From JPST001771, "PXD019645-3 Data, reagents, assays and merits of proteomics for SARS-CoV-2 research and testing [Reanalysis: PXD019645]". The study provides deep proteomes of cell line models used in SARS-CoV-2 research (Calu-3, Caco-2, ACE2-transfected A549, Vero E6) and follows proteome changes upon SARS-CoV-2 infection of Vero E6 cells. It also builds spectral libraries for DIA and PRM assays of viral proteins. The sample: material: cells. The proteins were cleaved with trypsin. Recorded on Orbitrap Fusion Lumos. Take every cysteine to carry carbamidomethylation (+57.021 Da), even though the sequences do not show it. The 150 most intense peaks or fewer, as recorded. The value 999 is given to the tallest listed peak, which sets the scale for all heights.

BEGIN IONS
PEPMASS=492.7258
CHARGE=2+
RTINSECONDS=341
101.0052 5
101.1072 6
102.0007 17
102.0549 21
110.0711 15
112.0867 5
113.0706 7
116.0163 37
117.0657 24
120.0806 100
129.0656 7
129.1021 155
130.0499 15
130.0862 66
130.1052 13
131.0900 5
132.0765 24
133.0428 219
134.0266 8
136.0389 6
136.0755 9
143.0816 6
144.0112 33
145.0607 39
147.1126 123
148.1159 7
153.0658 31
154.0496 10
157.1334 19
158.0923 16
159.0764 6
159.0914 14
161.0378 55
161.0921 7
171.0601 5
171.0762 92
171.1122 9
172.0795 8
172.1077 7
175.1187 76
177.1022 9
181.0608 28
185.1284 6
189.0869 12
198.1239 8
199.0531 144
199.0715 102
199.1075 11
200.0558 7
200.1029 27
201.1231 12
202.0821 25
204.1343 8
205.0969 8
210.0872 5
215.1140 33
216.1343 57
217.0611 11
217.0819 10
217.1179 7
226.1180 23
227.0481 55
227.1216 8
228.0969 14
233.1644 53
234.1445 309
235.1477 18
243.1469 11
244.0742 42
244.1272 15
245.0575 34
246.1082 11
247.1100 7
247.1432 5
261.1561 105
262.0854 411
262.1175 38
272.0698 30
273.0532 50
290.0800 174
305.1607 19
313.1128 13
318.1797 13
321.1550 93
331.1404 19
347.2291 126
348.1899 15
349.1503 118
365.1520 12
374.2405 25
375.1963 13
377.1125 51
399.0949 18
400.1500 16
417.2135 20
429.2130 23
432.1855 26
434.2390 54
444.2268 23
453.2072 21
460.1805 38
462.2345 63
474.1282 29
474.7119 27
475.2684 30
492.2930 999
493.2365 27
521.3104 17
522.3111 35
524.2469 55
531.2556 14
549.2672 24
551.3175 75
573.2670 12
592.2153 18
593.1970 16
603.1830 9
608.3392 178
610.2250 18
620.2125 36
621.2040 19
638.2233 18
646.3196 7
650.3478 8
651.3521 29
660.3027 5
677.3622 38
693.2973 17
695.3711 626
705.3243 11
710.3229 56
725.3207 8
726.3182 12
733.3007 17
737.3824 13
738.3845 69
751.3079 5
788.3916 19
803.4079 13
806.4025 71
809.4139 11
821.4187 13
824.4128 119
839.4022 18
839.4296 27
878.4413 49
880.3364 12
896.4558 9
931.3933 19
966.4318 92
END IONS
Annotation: {"147.11": "y1", "234.14": "y2", "347.23": "y3", "551.32": "y5", "608.34": "y6", "695.37": "y7", "348.19": "y7^2", "824.41": "y8", "290.08": "b2", "377.11": "b3", "638.22": "b6", "751.31": "b7", "129.10": "y1-H2O", "130.09": "y1-NH3", "216.13": "y2-H2O", "217.12": "y2-NH3", "677.36": "y7-H2O", "806.40": "y8-H2O", "272.07": "b2-H2O", "620.21": "b6-H2O", "733.30": "b7-H2O", "133.04": "a1", "262.09": "a2", "610.23": "a6", "117.07": "SG-CO internal", "145.06": "SG internal", "177.10": "GF-CO internal", "189.09": "ES-CO internal", "199.07": "ES-H2O internal", "201.12": "LS internal", "202.08": "SGG internal", "205.10": "GF internal", "217.08": "ES internal", "262.12": "GGF internal", "318.18": "GFL internal", "349.15": "SGGF internal", "101.11": "immonium K", "102.05": "immonium E", "120.08": "immonium F", "130.11": "y1-H2O iso1", "131.09": "y1-NH3 iso1", "148.12": "y1 iso1", "235.15": "y2 iso1"}
Interpretation: CESGGFLSK
Confidence in the match: near certain
Chemical formula: C41H65N11O15S; Calculated mass: 983.4382 Da; Explained intensity: 49%; Observed mass: 983.437 Da; Stretches of unproven order: G5-F6